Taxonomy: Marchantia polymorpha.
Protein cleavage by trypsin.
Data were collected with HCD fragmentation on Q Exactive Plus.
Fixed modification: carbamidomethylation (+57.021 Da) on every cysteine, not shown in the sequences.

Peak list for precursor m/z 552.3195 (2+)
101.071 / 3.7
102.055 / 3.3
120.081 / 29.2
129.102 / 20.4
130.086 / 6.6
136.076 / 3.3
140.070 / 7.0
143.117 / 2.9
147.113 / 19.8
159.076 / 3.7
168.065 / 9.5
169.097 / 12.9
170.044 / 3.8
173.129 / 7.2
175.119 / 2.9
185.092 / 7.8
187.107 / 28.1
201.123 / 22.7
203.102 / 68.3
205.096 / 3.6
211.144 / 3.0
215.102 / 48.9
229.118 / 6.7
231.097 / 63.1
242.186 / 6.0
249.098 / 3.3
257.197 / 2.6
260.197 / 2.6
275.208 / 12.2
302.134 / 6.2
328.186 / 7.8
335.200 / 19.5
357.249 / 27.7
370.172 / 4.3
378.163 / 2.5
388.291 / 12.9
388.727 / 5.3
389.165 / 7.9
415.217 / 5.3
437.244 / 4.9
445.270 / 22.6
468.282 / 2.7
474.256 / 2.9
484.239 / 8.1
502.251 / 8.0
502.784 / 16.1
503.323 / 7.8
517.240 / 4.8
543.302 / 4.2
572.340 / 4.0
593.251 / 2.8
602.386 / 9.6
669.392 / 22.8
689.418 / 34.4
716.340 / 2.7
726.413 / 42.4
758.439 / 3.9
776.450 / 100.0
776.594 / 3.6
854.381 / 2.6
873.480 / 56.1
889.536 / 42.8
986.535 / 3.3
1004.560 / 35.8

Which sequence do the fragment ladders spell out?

From precursor m/z 552.3195 and charge 2+, the neutral mass comes to 1102.624 Da.

The y ladder begins at 19.018 (water plus a proton) and is read from the C-terminus:
y1 147.113: +128.095 = K
y2 275.208: +128.095 = K
y3 388.291: +113.083 = L/I
y4 503.323: +115.032 = D
y5 602.386: +99.063 = V
y6 689.418: +87.032 = S
y7 776.450: +87.032 = S
y8 889.536: +113.086 = L/I
y9 1004.560: +115.024 = D
Gap between the last y ion and the whole peptide (MH+): 99.07 = V

The b-ion series, read from the N-terminus, with a start of 1.007 (one proton):
b2 215.102: +214.095 = a gap that fits D + V (order open)
b3 328.186: +113.084 = L/I
b4 415.217: +87.031 = S
b5 502.251: +87.034 = S
b7 716.340: +214.089 = a gap that fits D + V (order open)
Mass difference, last b ion to MH+ minus H2O: 369.28 = an unassigned stretch

The peptide comes out as VDISSVDLKK, calculated mass 1102.623 Da. The steps do not tell L from I, so the letters chosen there are not shown by the ladders.

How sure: 0.99
What each peak is: 129.102 y1-H2O; 130.086 y1-NH3; 147.113 y1; 173.129 int(IS-CO); 187.107 a2; 201.123 int(IS); 215.102 b2; 229.118 int(DI); 242.186 int(LK); 257.197 y2-H2O; 275.208 y2; 302.134 int(SVD); 328.186 b3; 388.291 y3; 388.727 y7^2+; 389.165 int(SSVD); 415.217 b4; 445.270 y8^2+; 474.256 a5; 484.239 b5-H2O; 502.251 b5; 502.784 y9^2+; 503.323 y4; 602.386 y5; 689.418 y6; 716.340 b7; 758.439 y7-H2O; 776.450 y7; 889.536 y8; 1004.560 y9
Further peaks fit a co-eluting peptide: TEFGPSQPLK, charge 2, m/z 552.29; its peaks: 231.097 b2; 260.197 y2; 357.249 y3; 378.163 b3; 572.340 y5; 669.392 y6; 726.413 y7; 873.480 y8